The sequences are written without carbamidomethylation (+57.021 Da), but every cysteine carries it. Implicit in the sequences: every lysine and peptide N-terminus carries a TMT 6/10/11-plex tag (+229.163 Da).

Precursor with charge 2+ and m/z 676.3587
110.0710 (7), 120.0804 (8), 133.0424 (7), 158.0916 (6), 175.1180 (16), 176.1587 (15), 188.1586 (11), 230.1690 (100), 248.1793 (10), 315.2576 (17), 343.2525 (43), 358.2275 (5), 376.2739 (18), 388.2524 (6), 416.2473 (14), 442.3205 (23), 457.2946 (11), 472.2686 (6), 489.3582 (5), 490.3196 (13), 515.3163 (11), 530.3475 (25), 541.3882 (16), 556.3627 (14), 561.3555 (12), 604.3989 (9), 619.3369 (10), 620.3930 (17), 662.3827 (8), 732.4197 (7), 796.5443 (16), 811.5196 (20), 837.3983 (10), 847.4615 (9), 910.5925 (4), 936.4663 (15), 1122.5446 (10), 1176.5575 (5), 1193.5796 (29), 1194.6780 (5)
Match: WVFANCLGR - very strong
Modifications: only the fixed ones
Formula: C59[13C]4H95N16[15N]O14S
Calculated mass: 1350.7070 Da
Precursor error: -3.0 ppm
Explained intensity: 36%
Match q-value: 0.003
From protein: Maestro heat-like repeat-containing protein family member 1 (NEMVEDRAFT_v1g89449, A7RPZ1)
Order not fixed by the main ion series: A4-N5, C6-G8
Annotation: 175.12 is y1, 837.40 is y7, 936.47 is y8, 416.25 is b1, 515.32 is b2, 662.38 is b3, 847.46 is b5, 158.09 is y1-NH3, 388.25 is a1, 120.08 is immonium F, 133.04 is immonium C(cam), 230.17 is tag ion

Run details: Sample species: Nematostella vectensis. Recorded for this sample: material: decellularized mesoglea (extracellular matrix). The digest was prepared with trypsin. The mass spectrometer used for acquisition was Q Exactive.